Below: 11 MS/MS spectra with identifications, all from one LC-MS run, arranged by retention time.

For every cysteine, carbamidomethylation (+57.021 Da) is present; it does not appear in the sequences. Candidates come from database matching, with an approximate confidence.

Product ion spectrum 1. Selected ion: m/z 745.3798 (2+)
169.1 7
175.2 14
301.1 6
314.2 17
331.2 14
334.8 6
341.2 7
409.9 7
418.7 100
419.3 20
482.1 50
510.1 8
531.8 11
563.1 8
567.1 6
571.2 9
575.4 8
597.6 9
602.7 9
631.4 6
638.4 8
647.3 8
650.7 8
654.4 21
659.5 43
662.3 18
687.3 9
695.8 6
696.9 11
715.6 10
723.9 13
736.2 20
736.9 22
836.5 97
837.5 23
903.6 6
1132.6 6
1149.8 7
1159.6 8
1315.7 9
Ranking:
#1 TAPAPTDPAHAERR (confidence 90%)
PTMs: none; Monoisotopic mass: 1488.7433 Da; Mass error: +1.1 ppm; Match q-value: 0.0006
Peak identities: 175.2 y1; 314.2 y2-NH3; 331.2 y2; 341.2 b4; 409.9 y7-H2O(2+); 418.7 y7(2+); 575.4 y10(2+); 654.4 b7; 659.5 y12(2+); 736.2 prec-H2O(2+); 836.5 y7; 837.5 y7+i; 1132.6 y10-NH3; 1149.8 y10; 1159.6 b12; 1315.7 b13

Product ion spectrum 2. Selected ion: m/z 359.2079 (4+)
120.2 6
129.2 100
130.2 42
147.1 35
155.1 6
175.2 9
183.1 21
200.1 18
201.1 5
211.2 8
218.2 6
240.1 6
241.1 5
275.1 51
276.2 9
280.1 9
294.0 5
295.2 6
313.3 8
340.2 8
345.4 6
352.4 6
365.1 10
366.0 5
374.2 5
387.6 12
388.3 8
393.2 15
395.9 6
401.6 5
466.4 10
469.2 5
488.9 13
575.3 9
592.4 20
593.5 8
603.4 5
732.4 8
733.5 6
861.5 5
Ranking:
#1 AKLAAHPIEEVGAK (confidence 99%)
PTMs: none; Monoisotopic mass: 1432.8038 Da; Mass error: -0.9 ppm; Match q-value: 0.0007; Taxon: Methylorubrum extorquens
Peak identities: 129.2 y1-H2O; 147.1 y1; 183.1 b2-NH3; 200.1 b2; 218.2 y2; 275.1 y3; 295.2 b3-H2O; 313.3 b3; 374.2 y4; 387.6 b11(3+); 393.2 b8-NH3(2+) or b8-H2O(2+); 466.4 b9(2+); 575.3 b6-NH3; 592.4 b6; 593.5 b6+i

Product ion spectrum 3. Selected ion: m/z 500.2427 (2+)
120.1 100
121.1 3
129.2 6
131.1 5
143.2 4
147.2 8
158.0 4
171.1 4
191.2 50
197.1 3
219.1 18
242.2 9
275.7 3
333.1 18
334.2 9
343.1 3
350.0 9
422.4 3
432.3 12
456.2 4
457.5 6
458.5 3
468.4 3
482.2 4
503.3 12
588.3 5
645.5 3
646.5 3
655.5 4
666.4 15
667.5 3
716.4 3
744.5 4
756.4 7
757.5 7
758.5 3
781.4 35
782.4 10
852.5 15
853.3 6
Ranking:
#1 FADYAVGEK (confidence 99%)
PTMs: none; Monoisotopic mass: 998.4709 Da; Mass error: -0.1 ppm; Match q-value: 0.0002
Peak identities: 129.2 y1-H2O; 147.2 y1; 191.2 a2; 219.1 b2; 333.1 y3; 334.2 b3; 432.3 y4; 503.3 y5; 666.4 y6; 781.4 y7; 782.4 y7+i; 852.5 y8

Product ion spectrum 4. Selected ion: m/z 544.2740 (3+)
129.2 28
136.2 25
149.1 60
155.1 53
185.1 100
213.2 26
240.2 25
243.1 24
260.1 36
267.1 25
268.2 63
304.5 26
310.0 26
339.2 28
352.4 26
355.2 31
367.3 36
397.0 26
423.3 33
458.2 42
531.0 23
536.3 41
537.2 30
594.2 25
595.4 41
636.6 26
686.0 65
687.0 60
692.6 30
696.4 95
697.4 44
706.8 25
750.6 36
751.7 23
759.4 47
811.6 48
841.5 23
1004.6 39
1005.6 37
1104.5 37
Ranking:
#1 LVEHGVNADTGDLYK (confidence 99%)
PTMs: none; Monoisotopic mass: 1629.7999 Da; Mass error: +0.2 ppm; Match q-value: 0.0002
Peak identities: 129.2 y1-H2O; 136.2 Imm-Y; 185.1 a2; 213.2 b2; 240.2 b4(2+); 423.3 y3; 536.3 b5; 595.4 y5; 636.6 y12-H2O(2+); 696.4 y6; 697.4 y6+i; 759.4 y14(2+); 811.6 y7

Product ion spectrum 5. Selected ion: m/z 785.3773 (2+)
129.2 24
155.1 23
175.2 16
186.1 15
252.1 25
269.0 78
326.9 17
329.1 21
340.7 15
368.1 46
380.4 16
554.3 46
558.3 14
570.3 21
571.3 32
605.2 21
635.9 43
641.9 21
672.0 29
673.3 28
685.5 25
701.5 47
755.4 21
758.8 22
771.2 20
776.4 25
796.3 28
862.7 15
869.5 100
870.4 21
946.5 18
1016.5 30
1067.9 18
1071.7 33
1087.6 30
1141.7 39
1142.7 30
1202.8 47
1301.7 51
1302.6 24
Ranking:
#1 MHVDAFPSNPIGER (confidence 99%)
PTMs: none; Monoisotopic mass: 1568.7406 Da; Mass error: -0.3 ppm; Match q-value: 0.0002
Peak identities: 175.2 y1; 269.0 b2; 368.1 b3; 554.3 b5; 571.3 y5; 673.3 a6; 685.5 y6; 701.5 b6; 755.4 y7-NH3; 776.4 prec-H2O(2+); 869.5 y8; 870.4 y8+i; 1016.5 y9; 1087.6 y10; 1202.8 y11; 1301.7 y12; 1302.6 y12+i

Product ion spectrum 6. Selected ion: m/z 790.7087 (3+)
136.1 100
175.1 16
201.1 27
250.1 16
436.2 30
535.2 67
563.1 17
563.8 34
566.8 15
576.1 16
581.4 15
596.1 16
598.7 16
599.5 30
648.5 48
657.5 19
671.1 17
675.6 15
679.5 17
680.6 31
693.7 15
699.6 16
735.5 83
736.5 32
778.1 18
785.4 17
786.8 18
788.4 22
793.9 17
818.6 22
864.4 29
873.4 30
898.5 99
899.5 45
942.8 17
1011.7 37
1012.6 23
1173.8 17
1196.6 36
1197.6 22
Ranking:
#1 DIGRYEEDM[+15.9949]AYLYSLVNFR (confidence 99%)
PTMs: oxidation on M9; Monoisotopic mass: 2369.0998 Da; Mass error: +1.9 ppm; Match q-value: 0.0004
Peak identities: 136.1 Imm-Y; 175.1 y1; 201.1 a2; 436.2 y3; 535.2 y4; 598.7 b10(2+); 648.5 y5; 680.6 b11(2+); 735.5 y6; 736.5 y6+i; 818.6 b13(2+); 898.5 y7; 899.5 y7+i; 1011.7 y8; 1012.6 y8+i; 1196.6 b10; 1197.6 b10+i

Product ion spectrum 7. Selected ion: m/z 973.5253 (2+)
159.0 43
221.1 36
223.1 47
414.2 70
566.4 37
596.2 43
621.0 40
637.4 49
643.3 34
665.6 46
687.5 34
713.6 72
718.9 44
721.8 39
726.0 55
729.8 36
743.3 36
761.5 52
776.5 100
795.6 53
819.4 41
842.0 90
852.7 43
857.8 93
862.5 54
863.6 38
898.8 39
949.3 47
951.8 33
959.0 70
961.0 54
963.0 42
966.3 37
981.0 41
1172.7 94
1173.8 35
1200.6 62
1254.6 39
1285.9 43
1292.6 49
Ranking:
#1 ELGFDVLYFTPIHPIGK (confidence 90%)
PTMs: none; Monoisotopic mass: 1945.0349 Da; Mass error: +0.6 ppm; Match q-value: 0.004; Taxon: Methylorubrum extorquens
Peak identities: 414.2 y4; 643.3 b6-H2O or y11(2+); 761.5 y7; 852.7 y15(2+); 862.5 y8; 863.6 y8+i; 1172.7 y10; 1173.8 y10+i; 1285.9 y11

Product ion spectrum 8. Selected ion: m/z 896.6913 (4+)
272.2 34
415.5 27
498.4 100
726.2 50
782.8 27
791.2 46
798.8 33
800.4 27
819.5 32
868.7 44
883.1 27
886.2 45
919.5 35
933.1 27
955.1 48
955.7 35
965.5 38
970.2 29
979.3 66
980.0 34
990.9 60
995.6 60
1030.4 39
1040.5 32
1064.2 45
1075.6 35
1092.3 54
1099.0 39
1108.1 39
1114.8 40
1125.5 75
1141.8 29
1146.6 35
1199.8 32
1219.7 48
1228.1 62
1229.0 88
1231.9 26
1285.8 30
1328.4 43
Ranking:
#1 WLNEGETVTVGGLTFDIWHAPGHSPGSVVFMSR (confidence 90%)
PTMs: none; Monoisotopic mass: 3582.7354 Da; Mass error: +0.2 ppm; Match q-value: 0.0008
Peak identities: 272.2 a2; 800.4 y22(3+); 886.2 y25(3+); 933.1 y17(2+); 979.3 y9; 990.9 y18(2+); 995.6 y28(3+); 1030.4 b9; 1064.2 y19(2+); 1114.8 y20(2+); 1199.8 y22(2+); 1228.1 y23(2+); 1328.4 y25(2+)

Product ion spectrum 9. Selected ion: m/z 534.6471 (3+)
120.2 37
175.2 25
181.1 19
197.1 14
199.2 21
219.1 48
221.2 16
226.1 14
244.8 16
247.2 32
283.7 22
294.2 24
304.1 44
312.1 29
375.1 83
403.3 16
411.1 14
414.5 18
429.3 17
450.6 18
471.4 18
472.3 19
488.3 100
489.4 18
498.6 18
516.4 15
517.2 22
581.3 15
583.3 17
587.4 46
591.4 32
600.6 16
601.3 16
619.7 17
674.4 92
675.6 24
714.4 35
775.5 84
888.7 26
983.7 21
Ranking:
#1 VFGVPTILTSVIAER (confidence 99%)
PTMs: none; Monoisotopic mass: 1600.9188 Da; Mass error: +0.4 ppm; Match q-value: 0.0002
Peak identities: 120.2 Imm-F; 175.2 y1; 219.1 a2; 244.8 y4(2+); 247.2 b2; 294.2 y5(2+); 304.1 y2 or b3; 375.1 y3; 403.3 b4; 414.5 b8(2+); 471.4 y4-NH3; 472.3 a5; 488.3 y4; 489.4 y4+i; 583.3 b6-H2O; 587.4 y5; 591.4 y11-H2O(2+); 600.6 y11(2+); 601.3 b6; 674.4 y6; 675.6 y6+i; 714.4 b7 or b14(2+); 775.5 y7

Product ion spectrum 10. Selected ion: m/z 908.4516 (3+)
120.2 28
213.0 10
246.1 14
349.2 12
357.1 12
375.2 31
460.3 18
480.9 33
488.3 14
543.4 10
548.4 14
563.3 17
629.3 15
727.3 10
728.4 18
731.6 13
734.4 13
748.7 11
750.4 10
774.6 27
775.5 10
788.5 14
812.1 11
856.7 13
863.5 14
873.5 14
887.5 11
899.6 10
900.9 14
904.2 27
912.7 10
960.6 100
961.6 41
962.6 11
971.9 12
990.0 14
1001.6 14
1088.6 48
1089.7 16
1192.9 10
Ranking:
#1 GGATCLSVLTDTPSFQGAPDFLIEAR (confidence 90%)
PTMs: only the fixed ones; Monoisotopic mass: 2722.3272 Da; Mass error: +2.1 ppm; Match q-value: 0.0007; Taxon: Methylorubrum extorquens
Peak identities: 120.2 Imm-F; 246.1 y2; 375.2 y3; 480.9 y8(2+) or b10(2+); 488.3 y4; 728.4 b8-H2O; 774.6 y14(2+); 863.5 y7; 873.5 b18-H2O(2+) or y16-H2O(2+); 960.6 y8; 961.6 y8+i; 1088.6 y10; 1089.7 y10+i

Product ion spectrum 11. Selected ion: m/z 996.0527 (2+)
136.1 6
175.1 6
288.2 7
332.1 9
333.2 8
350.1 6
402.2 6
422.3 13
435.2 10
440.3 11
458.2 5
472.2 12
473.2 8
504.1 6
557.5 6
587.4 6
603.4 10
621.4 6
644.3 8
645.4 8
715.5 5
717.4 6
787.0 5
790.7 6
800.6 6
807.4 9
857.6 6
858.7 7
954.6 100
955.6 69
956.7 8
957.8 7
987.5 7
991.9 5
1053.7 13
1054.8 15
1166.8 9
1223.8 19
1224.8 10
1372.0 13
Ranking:
#1 YSVLSAFGLVPAAAAGVEIR (confidence 99%)
PTMs: none; Monoisotopic mass: 1990.0888 Da; Mass error: +1.0 ppm; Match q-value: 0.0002; Taxon: Methylorubrum extorquens
Peak identities: 175.1 y1; 288.2 y2; 332.1 b3-H2O; 350.1 b3; 435.2 a4; 603.4 b6-H2O; 621.4 b6; 644.3 y6; 715.5 y7; 807.4 b8-H2O; 857.6 y9; 954.6 y10; 955.6 y10+i; 1053.7 y11; 1166.8 y12; 1223.8 y13; 1224.8 y13+i

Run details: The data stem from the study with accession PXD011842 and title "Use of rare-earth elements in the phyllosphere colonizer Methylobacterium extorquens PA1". Sample species: Methylorubrum extorquens PA1. Sample details: strain: PA1; material: bacterial cells. Proteolysis: trypsin. How were the spectra acquired? On Orbitrap Fusion, using HCD. The fragment scans are low resolution (about ±0.5 m/z).